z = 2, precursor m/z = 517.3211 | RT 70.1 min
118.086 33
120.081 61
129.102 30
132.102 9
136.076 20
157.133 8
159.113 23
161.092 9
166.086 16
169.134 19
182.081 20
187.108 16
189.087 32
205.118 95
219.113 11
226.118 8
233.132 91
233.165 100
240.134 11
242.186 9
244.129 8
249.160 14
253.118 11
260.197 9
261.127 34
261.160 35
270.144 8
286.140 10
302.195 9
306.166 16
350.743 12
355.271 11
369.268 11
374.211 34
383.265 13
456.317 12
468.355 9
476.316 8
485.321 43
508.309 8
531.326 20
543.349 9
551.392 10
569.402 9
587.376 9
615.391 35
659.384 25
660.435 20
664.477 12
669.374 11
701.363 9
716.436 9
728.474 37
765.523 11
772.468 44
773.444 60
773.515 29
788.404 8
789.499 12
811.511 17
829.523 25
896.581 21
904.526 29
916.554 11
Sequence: M[+15.9949]IIKLITSV (very high)
Share of listed intensity explained: 42% | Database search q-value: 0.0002 | Order not fixed by the main ion series: M1-I2, K4-L5
Labelled peaks: y(1) at 118.086, y(2)-H2O at 187.108, y(2) at 205.118, a(2) at 233.132, b(2) at 261.127, y(3) at 306.166, internal-IIK at 355.271, b(3) at 374.211, internal-KLIT at 456.317, internal-IIKL at 468.355, precursor-CH4SO++ at 485.321, b(5)-CH4SO at 551.392, b(5) at 615.391, y(6) at 660.435, b(6)-CH4SO at 664.477, b(6) at 728.474, b(7)-CH4SO at 765.523, y(7) at 773.515, b(7)-H2O at 811.511, b(7) at 829.523, b(8) at 916.554

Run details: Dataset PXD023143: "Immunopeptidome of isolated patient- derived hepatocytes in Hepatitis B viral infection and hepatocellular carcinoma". The sample derives from Homo sapiens. Sample details: extract: HLA-I bound peptides (immunoprecipitation). No protease was used to prepare these peptides. The mass spectrometer used was Orbitrap Fusion Lumos, with HCD as the fragmentation method.